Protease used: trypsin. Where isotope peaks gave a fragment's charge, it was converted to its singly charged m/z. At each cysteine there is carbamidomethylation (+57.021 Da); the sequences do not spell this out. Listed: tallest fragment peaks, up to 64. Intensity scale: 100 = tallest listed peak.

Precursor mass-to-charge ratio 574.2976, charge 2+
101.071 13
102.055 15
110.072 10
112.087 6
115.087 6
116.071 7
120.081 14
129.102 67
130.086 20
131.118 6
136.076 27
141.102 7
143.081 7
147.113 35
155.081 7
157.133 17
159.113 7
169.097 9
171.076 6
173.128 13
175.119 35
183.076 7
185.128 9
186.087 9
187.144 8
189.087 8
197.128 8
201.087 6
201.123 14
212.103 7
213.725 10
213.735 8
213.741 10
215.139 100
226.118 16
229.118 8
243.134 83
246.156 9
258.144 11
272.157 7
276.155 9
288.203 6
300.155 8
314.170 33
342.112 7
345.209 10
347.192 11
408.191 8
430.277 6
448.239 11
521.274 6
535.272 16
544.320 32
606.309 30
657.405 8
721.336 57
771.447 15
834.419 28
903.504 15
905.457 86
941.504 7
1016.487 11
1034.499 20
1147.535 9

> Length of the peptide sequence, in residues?
Length: 11 residues.

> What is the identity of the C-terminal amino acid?
K (lysine).

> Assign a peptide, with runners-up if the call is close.
1) LEALDASTAEK - 99%

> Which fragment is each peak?
immonium E = 102.055; y(1)-H2O = 129.102; y(1)-NH3 = 130.086; y(1) = 147.113; AL-CO internal = 157.133; ST-H2O internal = 171.076; EA-H2O internal = 183.076; AL internal = 185.128; ST internal = 189.087; EA internal = 201.087; LD-CO internal = 201.123; a(2) = 215.139; LD internal = 229.118; b(2) = 243.134; y(2)-H2O = 258.144; y(2) = 276.155; ALD internal = 300.155; b(3) = 314.170; y(3) = 347.192; y(4) = 448.239; y(5) = 535.272; y(6) = 606.309; y(7) = 721.336; y(8) = 834.419; y(9) = 905.457; y(10)-H2O = 1016.487; y(10) = 1034.499

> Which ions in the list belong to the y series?
y1, y2, y3, y4, y5, y6, y7, y8, y9 and y10.